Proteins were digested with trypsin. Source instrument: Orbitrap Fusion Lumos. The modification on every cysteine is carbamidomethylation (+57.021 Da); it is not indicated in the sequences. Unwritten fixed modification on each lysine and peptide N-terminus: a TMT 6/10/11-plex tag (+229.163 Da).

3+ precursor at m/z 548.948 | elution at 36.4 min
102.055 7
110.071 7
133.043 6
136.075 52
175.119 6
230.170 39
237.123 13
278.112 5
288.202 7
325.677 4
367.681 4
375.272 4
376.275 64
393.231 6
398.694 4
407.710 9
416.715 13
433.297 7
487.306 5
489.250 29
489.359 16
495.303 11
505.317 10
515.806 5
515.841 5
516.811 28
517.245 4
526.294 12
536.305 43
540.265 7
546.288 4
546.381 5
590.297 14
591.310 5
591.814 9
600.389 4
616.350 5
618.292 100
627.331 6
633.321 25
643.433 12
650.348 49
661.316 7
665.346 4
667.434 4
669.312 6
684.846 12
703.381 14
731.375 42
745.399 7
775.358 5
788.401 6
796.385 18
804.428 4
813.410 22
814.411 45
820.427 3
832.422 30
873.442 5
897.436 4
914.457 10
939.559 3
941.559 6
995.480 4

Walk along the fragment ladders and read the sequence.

The 3+ precursor ion, m/z 548.948, has neutral mass 1643.822 Da.

y-ion series, C-terminus onward, starting at 19.018 (water plus a proton):
y1 376.275: +357.257 = K(+229.16)
y2 536.305: +160.030 = C(+57.02)
y3 650.348: +114.043 = N
y4 813.410: +163.062 = Y
y5 914.457: +101.047 = T
Subtracting the last y ion from MH+: 730.37 = an unread stretch

Stepping through the b ions from the N-terminus, beginning from a proton (1.007):
b? 489.250: +488.243 = maybe C(+57.02) + V, or M + Q, after taking off the terminal +229.16; order not shown
b? 618.292: +129.042 = E
b? 731.375: +113.083 = L/I
b? 832.422: +101.047 = T
b? 995.480: +163.058 = Y
Delta (MH+ - H2O - last b): 631.34 = an unread stretch

From these steps alone: (488.243 Da)ELTYNCK. Any L could be I.

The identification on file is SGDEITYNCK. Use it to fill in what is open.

[TMT6plex]-SGD accounts for the 488.243 gap (calc. 488.243).
Whole peptide: calculated 1643.823 Da, measured 1643.822.

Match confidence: confident, 99%
What each peak is: 102.055 -> imm(E); 133.043 -> imm(C(cam)); 136.075 -> imm(Y); 230.170 -> intact tag; 278.112 -> int. YN; 325.677 -> y3(2+); 376.275 -> y1; 398.694 -> y4-17(2+); 489.250 -> b3; 536.305 -> y2; 590.297 -> a4; 618.292 -> b4; 633.321 -> y3-17; 650.348 -> y3; 703.381 -> a5; 731.375 -> b5; 796.385 -> y4-17; 804.428 -> a6; 813.410 -> y4; 814.411 -> b6-18; 832.422 -> b6; 897.436 -> y5-17; 914.457 -> y5; 995.480 -> b7